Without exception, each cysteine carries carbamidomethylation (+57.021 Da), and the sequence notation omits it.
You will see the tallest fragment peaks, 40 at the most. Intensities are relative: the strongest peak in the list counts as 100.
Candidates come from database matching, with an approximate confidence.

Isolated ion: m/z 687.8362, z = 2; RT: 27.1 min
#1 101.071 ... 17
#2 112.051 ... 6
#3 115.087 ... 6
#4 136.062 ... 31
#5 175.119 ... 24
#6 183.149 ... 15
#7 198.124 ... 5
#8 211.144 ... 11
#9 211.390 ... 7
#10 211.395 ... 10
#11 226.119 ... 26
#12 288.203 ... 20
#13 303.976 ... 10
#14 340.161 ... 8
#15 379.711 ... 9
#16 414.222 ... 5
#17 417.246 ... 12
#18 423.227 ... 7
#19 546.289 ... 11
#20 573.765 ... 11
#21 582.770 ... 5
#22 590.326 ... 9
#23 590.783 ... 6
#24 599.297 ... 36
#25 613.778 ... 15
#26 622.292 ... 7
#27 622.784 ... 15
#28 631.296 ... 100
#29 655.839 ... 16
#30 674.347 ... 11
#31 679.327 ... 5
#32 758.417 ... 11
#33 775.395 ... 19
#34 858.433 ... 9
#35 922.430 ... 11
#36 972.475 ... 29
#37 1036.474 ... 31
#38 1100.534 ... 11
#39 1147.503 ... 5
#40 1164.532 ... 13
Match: LPQNM(+15.99)TQEELR, probability 99%
Modifications: oxidation on M5
Elemental formula: C56H95N17O21S
Theoretical neutral mass: 1373.6609 Da
Explained intensity: 79%
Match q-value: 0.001
Species: Mus musculus
Measured neutral mass: 1373.658 Da
Peptide ends: one end was not made by the enzyme
Order taken from the database: none
Peak identities: {"immonium Q": 101.071, "y1": 175.119, "a2": 183.149, "internal PQ-CO": 198.124, "b2": 211.144, "internal PQ": 226.119, "y2": 288.203, "internal PQN": 340.161, "y3": 417.246, "y4": 546.289, "y9-H2O^2": 573.765, "y9^2": 582.770, "y10-CH4SO^2": 599.297, "y10-H2O^2": 622.292, "y10-NH3^2": 622.784, "y10^2": 631.296, "p-CH4SO^2": 655.839, "y5": 674.347, "p-NH3^2": 679.327, "y6": 775.395, "y7-CH4SO": 858.433, "y7": 922.430, "y8-CH4SO": 972.475, "y8": 1036.474, "y9-CH4SO": 1100.534, "y9-NH3": 1147.503, "y9": 1164.532}

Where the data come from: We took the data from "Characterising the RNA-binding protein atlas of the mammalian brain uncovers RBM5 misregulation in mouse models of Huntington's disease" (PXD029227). Material from Mus musculus was analysed. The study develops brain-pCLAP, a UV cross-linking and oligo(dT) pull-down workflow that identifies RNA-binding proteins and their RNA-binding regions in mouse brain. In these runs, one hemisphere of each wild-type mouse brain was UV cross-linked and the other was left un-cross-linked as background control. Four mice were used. Conditions of this sample: material: brain hemisphere dissociated cells; genotype: wild type (R6/2 littermate); treatment: UV cross-linked (254 nm); extract: oligo(dT) pull-down of RNA-bound peptides; method: Q Exactive HF, C18 nanoLC, DDA. enzyme=trypsin. Fragmentation used: HCD.